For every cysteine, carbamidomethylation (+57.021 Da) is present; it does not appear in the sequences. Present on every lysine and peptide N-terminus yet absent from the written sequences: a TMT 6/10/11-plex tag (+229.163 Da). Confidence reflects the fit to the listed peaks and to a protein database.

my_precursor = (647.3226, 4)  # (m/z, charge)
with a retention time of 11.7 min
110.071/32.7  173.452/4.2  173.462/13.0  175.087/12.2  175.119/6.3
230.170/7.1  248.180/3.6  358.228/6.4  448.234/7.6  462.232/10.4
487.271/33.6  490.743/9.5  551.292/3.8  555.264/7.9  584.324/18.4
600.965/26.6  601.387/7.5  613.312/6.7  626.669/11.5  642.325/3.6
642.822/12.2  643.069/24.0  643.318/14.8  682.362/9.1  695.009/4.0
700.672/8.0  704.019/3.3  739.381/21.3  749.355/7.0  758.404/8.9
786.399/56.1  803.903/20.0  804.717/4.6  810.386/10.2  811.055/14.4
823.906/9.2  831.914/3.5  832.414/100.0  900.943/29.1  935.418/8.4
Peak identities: immonium H (110.071); y1 (175.119); intact tag (230.170); b1 (358.228); b5^2 (462.232); b2 (487.271); b6^2 (490.743); b10^3 (551.292); b7^2 (555.264); b3 (584.324); y15^3 (600.965); b12^3 (613.312); b13^3 (642.325); p-18^4 (642.822); p-17^4 (643.069); p-17^4+i (643.318); y11^2 (682.362); y17^3 (700.672); b15^3 (704.019); y12^2 (739.381); y7 (749.355); a4 (758.404); b4 (786.399); y13^2 (803.903); b18^3 (804.717); y14-17^2 (823.906); y14^2 (832.414); y15^2 (900.943); y9 (935.418)
Peptide candidates:
1. QEPW[+15.9949]HGENAKGESGQSTNR (confidence 85%)
Formula: C102[13C]8H170N32[15N]2O38
Calculated monoisotopic mass: 2585.2624 Da
Mass error: -0.4 ppm
Matched intensity: 85%
Backbone bonds with an ion: 13 of 18
Source protein: Semenogelin-1 (SEMG1, P04279)
Protein positions: 395-413
Residues the ladder does not order: A9-K10, G11-E12, G14-Q15, S16-N18

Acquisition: Species of origin: Homo sapiens. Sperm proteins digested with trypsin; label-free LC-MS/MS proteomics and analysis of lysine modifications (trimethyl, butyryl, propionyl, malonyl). Recorded for this sample: material: sperm from semen; clinical group: normal. Proteolysis: trypsin. The mass spectrometer used was Orbitrap Fusion, with HCD as the fragmentation method.